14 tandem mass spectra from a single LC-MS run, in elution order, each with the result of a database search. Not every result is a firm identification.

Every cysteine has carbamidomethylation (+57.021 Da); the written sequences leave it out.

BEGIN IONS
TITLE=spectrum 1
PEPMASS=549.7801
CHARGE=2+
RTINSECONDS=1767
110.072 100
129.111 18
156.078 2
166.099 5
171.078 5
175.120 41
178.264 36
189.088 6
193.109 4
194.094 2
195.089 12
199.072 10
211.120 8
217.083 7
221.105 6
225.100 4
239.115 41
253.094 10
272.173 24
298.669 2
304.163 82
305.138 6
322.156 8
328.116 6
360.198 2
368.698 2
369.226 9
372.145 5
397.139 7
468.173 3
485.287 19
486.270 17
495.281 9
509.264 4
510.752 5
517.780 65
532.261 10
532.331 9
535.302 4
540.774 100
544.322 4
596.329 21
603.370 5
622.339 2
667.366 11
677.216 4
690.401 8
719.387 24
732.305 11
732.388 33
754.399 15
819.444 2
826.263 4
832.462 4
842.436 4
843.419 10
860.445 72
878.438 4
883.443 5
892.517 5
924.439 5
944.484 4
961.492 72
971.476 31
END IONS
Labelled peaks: 110.072 -> H immonium, 175.120 -> y1, 211.120 -> a2, 221.105 -> b2-H2O, 239.115 -> b2, 540.774 -> p-H2O++, 544.322 -> y4, 732.388 -> y6, 843.419 -> y7-NH3, 860.445 -> y7, 924.439 -> b8, 961.492 -> y8
ID: HTQGMQQIR
Reliability: firm, 99%
Precursor error: +5.1 ppm | Precursor neutral mass: 1097.546 Da

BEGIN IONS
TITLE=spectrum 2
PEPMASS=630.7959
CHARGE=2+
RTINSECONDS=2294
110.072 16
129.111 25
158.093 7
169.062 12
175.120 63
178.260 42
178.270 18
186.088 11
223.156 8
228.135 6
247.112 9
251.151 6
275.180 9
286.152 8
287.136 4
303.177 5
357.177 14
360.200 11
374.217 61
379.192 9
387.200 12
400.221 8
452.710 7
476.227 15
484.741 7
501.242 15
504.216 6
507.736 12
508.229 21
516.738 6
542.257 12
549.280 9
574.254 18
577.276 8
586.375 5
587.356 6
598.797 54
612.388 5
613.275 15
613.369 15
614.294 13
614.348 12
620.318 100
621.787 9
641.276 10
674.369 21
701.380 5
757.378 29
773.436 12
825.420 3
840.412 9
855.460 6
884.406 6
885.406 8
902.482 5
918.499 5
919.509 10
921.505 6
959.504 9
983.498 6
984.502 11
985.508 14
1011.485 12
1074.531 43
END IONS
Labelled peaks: 110.072 -> H immonium, 158.093 -> y1-NH3, 175.120 -> y1, 357.177 -> b3, 379.192 -> y6++, 452.710 -> y7++, 484.741 -> y8-CH4SO++, 504.216 -> b4, 507.736 -> y8-H2O++, 508.229 -> y8-NH3++, 516.738 -> y8++, 542.257 -> y9-CH4SO++, 574.254 -> y9++, 577.276 -> b5-CH4SO, 598.797 -> p-CH4SO++, 613.275 -> a5, 620.318 -> y5, 621.787 -> p-H2O++, 641.276 -> b5, 757.378 -> y6, 840.412 -> y7-CH4SO, 885.406 -> b7
ID: IDQM[Oxidation]HPFNSR
Reliability: firm, 99%
Precursor error: +4.4 ppm | Precursor neutral mass: 1259.577 Da

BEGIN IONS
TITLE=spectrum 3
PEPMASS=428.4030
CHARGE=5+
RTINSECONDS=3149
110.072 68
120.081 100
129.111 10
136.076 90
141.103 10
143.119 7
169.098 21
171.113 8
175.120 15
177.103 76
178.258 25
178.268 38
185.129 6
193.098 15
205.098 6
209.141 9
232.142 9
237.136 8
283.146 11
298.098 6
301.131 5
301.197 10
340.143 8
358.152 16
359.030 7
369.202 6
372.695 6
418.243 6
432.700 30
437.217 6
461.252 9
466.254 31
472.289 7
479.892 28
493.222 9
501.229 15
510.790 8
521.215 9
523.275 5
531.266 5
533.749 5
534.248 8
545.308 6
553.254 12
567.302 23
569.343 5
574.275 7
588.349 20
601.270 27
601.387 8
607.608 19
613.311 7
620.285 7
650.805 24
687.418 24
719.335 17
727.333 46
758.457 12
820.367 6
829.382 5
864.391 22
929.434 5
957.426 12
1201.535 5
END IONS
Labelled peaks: 110.072 -> H immonium, 120.081 -> F immonium, 136.076 -> Y immonium, 143.119 -> a2, 171.113 -> b2, 175.120 -> y1, 177.103 -> internal-GF-CO, 205.098 -> internal-GF, 209.141 -> internal-HV-CO, 232.142 -> y2, 237.136 -> internal-HV, 298.098 -> internal-HC, 301.131 -> internal-YH, 358.152 -> internal-GYH, 369.202 -> y3, 432.700 -> y7++, 437.217 -> internal-HVAE, 466.254 -> y4, 479.892 -> y12+++, 501.229 -> y8++, 521.215 -> internal-YGYH, 534.248 -> y13+++, 553.254 -> y14+++, 567.302 -> y5, 601.270 -> y10++, 607.608 -> y15+++, 650.805 -> y11++, 719.335 -> y12++, 727.333 -> y6, 829.382 -> y14++, 864.391 -> y7, 1201.535 -> y10
ID: LGFYGYHVAEHHCTPHGR
Reliability: firm, 99%
Precursor error: +4.0 ppm | Precursor neutral mass: 2136.979 Da

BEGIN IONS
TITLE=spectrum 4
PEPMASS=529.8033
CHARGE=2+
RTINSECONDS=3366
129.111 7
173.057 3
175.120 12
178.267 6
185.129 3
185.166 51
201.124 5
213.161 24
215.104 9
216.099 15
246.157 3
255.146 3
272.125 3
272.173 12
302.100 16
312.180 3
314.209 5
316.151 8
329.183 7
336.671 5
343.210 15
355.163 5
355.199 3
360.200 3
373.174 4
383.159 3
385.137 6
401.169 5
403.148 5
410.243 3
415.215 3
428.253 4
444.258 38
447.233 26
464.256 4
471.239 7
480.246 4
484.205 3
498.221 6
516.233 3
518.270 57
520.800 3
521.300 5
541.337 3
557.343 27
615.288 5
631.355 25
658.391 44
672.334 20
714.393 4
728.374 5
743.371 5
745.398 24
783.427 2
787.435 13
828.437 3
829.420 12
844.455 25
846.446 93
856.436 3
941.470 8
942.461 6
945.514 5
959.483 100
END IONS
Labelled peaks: 175.120 -> y1, 185.129 -> internal-LA, 185.166 -> a2, 201.124 -> internal-VT, 213.161 -> b2, 216.099 -> internal-TN, 246.157 -> y2, 314.209 -> b3, 329.183 -> internal-TNL, 360.200 -> y3, 410.243 -> b4-H2O, 415.215 -> y8-NH3++, 428.253 -> b4, 447.233 -> y4, 464.256 -> y9-H2O++, 518.270 -> y5, 520.800 -> p-H2O++, 541.337 -> b5, 631.355 -> y6, 728.374 -> y7-NH3, 745.398 -> y7, 828.437 -> y8-H2O, 829.420 -> y8-NH3, 846.446 -> y8, 945.514 -> y9
ID: LVTNLASNAR
Reliability: firm, 99%
Precursor error: +3.8 ppm | Precursor neutral mass: 1057.592 Da

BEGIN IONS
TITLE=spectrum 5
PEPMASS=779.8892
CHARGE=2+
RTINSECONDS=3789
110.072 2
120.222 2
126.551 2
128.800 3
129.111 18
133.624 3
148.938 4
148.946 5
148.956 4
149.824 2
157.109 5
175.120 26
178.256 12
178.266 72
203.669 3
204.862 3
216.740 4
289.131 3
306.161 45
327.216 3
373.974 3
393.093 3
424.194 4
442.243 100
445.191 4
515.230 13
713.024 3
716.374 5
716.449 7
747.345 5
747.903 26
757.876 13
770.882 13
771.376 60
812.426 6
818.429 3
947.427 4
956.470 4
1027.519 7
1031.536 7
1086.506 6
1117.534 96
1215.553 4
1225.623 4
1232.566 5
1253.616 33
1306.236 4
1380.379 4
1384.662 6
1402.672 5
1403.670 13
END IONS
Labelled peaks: 157.109 -> y1-H2O, 175.120 -> y1, 289.131 -> y2-NH3, 306.161 -> y2, 327.216 -> b3, 442.243 -> b4, 515.230 -> y4-NH3, 747.345 -> y6, 770.882 -> p-H2O++, 771.376 -> p-NH3++, 812.426 -> b8, 947.427 -> y8, 1027.519 -> b10, 1117.534 -> y10, 1225.623 -> a12, 1232.566 -> y11, 1253.616 -> b12, 1384.662 -> b13, 1402.672 -> y13
ID: RAVDGLAENTPEMR
Reliability: firm, 99%
Precursor error: +4.4 ppm | Precursor neutral mass: 1557.764 Da

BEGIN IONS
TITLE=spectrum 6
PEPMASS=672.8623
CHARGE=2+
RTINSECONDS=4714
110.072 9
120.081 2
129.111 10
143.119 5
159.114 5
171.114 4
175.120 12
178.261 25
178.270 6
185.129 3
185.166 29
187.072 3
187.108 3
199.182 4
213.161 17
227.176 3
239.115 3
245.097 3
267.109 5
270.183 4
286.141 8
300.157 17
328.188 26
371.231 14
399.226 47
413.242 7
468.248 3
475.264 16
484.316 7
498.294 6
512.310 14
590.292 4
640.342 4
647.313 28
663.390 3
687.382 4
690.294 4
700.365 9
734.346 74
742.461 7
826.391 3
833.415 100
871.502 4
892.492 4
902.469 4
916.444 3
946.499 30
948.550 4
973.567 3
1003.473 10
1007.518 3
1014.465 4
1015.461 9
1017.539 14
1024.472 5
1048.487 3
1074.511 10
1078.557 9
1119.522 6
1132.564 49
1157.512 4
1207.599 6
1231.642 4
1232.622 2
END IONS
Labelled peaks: 159.114 -> internal-VS-CO, 175.120 -> y1, 185.129 -> internal-AI, 185.166 -> a2, 187.072 -> internal-DA, 187.108 -> internal-VS, 213.161 -> b2, 286.141 -> internal-VDA, 300.157 -> internal-DAI, 328.188 -> b3, 371.231 -> a4, 399.226 -> b4, 475.264 -> y5, 484.316 -> a5, 512.310 -> b5, 590.292 -> y6, 647.313 -> y7, 734.346 -> y8, 833.415 -> y9, 946.499 -> y10, 1017.539 -> y11, 1132.564 -> y12, 1231.642 -> y13
ID: IVDAIVSGDSAAAR
Reliability: firm, 99%
Precursor error: +4.1 ppm | Precursor neutral mass: 1343.710 Da

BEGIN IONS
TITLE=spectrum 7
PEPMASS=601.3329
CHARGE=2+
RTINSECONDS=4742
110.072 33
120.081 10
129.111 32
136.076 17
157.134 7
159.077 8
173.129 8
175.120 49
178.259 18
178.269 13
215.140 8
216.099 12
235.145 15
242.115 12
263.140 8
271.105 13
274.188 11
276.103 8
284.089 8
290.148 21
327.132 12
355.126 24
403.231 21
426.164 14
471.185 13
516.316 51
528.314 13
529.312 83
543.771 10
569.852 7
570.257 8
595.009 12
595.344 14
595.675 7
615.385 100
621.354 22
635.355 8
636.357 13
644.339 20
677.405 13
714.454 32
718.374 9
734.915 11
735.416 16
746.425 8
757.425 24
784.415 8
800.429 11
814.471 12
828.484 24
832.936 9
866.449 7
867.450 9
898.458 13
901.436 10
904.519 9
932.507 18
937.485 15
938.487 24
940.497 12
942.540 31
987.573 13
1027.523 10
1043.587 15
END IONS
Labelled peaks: 159.077 -> b2, 175.120 -> y1, 242.115 -> b3-H2O, 290.148 -> y2, 403.231 -> y3, 471.185 -> b5-NH3, 516.316 -> y4, 570.257 -> b6-NH3, 615.385 -> y5, 714.454 -> y6, 942.540 -> y8, 1043.587 -> y9
ID: GTTNNVVLLDR
Reliability: firm, 99%
Precursor error: +4.2 ppm | Precursor neutral mass: 1200.651 Da

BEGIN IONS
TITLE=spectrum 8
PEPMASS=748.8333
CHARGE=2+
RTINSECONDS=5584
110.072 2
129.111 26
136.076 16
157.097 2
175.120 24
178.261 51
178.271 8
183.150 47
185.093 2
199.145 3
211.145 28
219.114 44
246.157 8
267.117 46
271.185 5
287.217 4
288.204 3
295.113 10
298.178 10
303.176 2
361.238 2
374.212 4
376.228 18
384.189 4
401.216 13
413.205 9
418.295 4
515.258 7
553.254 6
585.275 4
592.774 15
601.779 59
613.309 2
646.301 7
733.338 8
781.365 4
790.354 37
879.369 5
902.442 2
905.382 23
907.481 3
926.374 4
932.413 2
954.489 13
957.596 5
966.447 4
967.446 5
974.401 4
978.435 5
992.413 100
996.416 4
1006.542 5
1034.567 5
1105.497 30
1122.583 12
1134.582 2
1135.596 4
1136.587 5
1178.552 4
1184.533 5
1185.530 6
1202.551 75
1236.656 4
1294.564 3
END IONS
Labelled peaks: 136.076 -> Y immonium, 175.120 -> y1, 183.150 -> internal-PL-CO, 211.145 -> internal-PL, 267.117 -> a2, 295.113 -> b2, 298.178 -> internal-PLS, 384.189 -> y3-NH3, 401.216 -> y3, 413.205 -> internal-PLSD, 515.258 -> y4, 553.254 -> y10++, 592.774 -> y11-H2O++, 601.779 -> y11++, 646.301 -> y5, 733.338 -> y6, 790.354 -> y7, 905.382 -> y8, 974.401 -> y9-H2O, 992.413 -> y9, 1105.497 -> y10, 1184.533 -> y11-H2O, 1185.530 -> y11-NH3, 1202.551 -> y11
ID: YMPLSDGSMNPER
Reliability: firm, 99%
Precursor error: +5.7 ppm | Precursor neutral mass: 1495.652 Da

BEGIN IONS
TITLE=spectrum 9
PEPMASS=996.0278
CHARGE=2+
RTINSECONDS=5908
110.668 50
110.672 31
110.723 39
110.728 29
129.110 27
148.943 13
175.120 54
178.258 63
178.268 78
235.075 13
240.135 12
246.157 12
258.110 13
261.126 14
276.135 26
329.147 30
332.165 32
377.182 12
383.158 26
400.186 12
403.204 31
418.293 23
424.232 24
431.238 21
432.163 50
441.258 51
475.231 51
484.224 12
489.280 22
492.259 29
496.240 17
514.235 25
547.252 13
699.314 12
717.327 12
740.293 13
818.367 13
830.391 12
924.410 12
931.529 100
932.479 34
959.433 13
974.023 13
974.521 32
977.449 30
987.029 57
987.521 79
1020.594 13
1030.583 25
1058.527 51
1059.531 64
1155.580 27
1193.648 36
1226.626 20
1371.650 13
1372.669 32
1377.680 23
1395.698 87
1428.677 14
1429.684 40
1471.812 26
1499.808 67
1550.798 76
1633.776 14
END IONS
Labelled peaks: 175.120 -> y1, 424.232 -> b4-NH3, 441.258 -> b4, 475.231 -> y4-NH3, 492.259 -> y4, 987.029 -> p-H2O++, 987.521 -> p-NH3++, 1020.594 -> b10, 1155.580 -> y11, 1226.626 -> y12, 1471.812 -> a15, 1499.808 -> b15, 1550.798 -> y15
ID: VGQRPNLAAISGTAYPYGR
Reliability: good, 90%
Precursor error: +1.3 ppm | Precursor neutral mass: 1990.041 Da

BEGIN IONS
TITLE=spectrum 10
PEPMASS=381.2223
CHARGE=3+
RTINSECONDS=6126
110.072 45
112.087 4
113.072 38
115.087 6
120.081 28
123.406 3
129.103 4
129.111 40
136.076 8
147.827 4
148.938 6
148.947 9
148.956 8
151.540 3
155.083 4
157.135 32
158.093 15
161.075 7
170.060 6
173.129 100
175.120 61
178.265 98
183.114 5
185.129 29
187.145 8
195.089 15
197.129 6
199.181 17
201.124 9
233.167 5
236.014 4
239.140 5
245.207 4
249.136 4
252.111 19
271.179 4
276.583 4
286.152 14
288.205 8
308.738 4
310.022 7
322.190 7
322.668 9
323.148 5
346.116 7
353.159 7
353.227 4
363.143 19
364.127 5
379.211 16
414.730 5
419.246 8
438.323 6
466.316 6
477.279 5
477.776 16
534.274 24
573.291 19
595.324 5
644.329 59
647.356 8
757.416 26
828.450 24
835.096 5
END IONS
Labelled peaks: 110.072 -> H immonium, 112.087 -> R-NH3 immonium, 120.081 -> F immonium, 157.135 -> internal-IA-CO, 158.093 -> y1-NH3, 173.129 -> a2, 175.120 -> y1, 183.114 -> b2-H2O, 185.129 -> internal-IA, 201.124 -> b2, 252.111 -> internal-NH, 322.190 -> y2, 322.668 -> y5++, 323.148 -> internal-ANH, 379.211 -> y6++, 414.730 -> y7++, 573.291 -> y4, 644.329 -> y5, 757.416 -> y6, 828.450 -> y7
ID: SLIALANHFR
Reliability: firm, 99%
Precursor error: +4.1 ppm | Precursor neutral mass: 1140.645 Da

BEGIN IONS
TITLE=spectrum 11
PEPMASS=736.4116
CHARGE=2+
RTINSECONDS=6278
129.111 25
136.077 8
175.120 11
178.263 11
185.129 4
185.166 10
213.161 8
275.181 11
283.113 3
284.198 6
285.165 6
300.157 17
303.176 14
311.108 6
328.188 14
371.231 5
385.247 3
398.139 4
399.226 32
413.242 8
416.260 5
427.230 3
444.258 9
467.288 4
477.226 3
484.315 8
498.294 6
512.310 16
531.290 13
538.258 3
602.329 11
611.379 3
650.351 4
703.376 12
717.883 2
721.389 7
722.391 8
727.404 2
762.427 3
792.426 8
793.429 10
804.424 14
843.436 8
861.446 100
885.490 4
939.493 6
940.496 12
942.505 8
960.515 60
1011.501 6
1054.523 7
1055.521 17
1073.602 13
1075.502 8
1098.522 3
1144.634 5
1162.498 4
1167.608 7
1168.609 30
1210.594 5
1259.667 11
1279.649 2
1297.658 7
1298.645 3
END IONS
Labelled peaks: 175.120 -> y1, 185.129 -> internal-AL, 185.166 -> a2, 213.161 -> b2, 284.198 -> internal-ALV, 300.157 -> internal-LDA, 328.188 -> b3, 371.231 -> a4, 399.226 -> b4, 413.242 -> internal-LDAL, 427.230 -> y4-NH3, 444.258 -> y4, 484.315 -> a5, 512.310 -> b5, 531.290 -> y5, 602.329 -> y6, 611.379 -> b6, 703.376 -> y7, 727.404 -> p-H2O++, 804.424 -> y8, 843.436 -> y9-H2O, 861.446 -> y9, 942.505 -> y10-H2O, 960.515 -> y10, 1073.602 -> y11, 1144.634 -> y12, 1259.667 -> y13
ID: VLDALVGTTASPATR
Reliability: firm, 99%
Precursor error: +3.0 ppm | Precursor neutral mass: 1470.809 Da

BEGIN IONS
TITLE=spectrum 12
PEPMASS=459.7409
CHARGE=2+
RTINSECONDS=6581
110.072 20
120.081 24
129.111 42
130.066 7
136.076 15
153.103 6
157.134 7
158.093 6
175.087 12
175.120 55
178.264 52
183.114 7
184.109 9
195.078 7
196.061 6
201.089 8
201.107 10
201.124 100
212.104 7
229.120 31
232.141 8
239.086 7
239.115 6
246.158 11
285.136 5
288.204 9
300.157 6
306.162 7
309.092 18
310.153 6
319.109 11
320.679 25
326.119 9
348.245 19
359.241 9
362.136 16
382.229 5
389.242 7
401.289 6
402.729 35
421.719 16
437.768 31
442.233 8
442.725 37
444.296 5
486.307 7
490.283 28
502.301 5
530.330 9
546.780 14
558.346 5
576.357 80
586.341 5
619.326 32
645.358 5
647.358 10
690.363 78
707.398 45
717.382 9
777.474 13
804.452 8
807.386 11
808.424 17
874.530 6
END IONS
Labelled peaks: 158.093 -> y1-NH3, 175.120 -> y1, 201.124 -> a2, 229.120 -> b2, 246.158 -> y2, 300.157 -> b3, 359.241 -> y3, 490.283 -> y4, 619.326 -> y5, 690.363 -> y6
ID: DLAEMIAR
Reliability: firm, 99%
Precursor error: +3.5 ppm | Precursor neutral mass: 917.467 Da
Apparently also in the isolation window: IATHFYDELIR (3+, m/z 459.91): 288.204 -> y2, 401.289 -> y3, 530.330 -> y4, 645.358 -> y5, 808.424 -> y6

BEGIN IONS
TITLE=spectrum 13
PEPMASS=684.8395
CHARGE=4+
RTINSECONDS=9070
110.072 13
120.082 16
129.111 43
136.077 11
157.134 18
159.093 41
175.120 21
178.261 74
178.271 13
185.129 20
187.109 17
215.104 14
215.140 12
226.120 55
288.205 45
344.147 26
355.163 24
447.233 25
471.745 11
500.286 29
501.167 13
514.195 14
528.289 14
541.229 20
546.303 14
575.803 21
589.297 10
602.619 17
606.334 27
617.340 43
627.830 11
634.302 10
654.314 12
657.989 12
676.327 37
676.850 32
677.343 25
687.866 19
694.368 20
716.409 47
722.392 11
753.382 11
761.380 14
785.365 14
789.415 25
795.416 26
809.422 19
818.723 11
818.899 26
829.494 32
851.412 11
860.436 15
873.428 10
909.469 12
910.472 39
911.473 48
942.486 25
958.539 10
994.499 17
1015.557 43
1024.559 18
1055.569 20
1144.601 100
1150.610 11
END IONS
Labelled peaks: 110.072 -> H immonium, 157.134 -> a2, 159.093 -> W immonium, 175.120 -> y1, 185.129 -> b2, 634.302 -> y5, 785.365 -> y20+++, 851.412 -> y22+++
ID: LAVVWGLHCVVTHDATDLDDMVNR
Reliability: tentative, 60%
Precursor neutral mass: 2735.329 Da

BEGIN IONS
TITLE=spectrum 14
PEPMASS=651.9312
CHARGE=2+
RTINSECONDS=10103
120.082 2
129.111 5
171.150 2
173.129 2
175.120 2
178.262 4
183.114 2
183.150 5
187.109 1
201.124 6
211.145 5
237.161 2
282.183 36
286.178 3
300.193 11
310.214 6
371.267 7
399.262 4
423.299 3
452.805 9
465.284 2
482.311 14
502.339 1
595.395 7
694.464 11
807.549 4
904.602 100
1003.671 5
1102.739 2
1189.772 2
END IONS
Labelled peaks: 173.129 -> a2, 175.120 -> y1, 183.114 -> b2-H2O, 183.150 -> internal-PI-CO, 187.109 -> internal-SV, 201.124 -> b2, 211.145 -> internal-PI, 282.183 -> b3-H2O, 286.178 -> internal-SVV, 300.193 -> b3, 310.214 -> internal-VPI, 371.267 -> a4, 399.262 -> b4, 423.299 -> internal-PIVL, 452.805 -> y8++, 465.284 -> y4-NH3, 482.311 -> y4, 502.339 -> y9++, 595.395 -> y5, 694.464 -> y6, 807.549 -> y7, 904.602 -> y8, 1003.671 -> y9, 1102.739 -> y10, 1189.772 -> y11
ID: ISVVPIVLPPLR
Reliability: firm, 99%
Precursor error: +3.3 ppm | Precursor neutral mass: 1301.848 Da

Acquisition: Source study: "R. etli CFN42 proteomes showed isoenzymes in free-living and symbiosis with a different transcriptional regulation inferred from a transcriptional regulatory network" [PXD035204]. Derived from Rhizobium etli CFN 42. Recorded for this sample: strain: CFN42; material: bacteroids from root nodules; setting: symbiosis with Phaseolus vulgaris; time: 18 days post-inoculation. The digest was prepared with trypsin. Note that the data were acquired on LTQ with HCD fragmentation.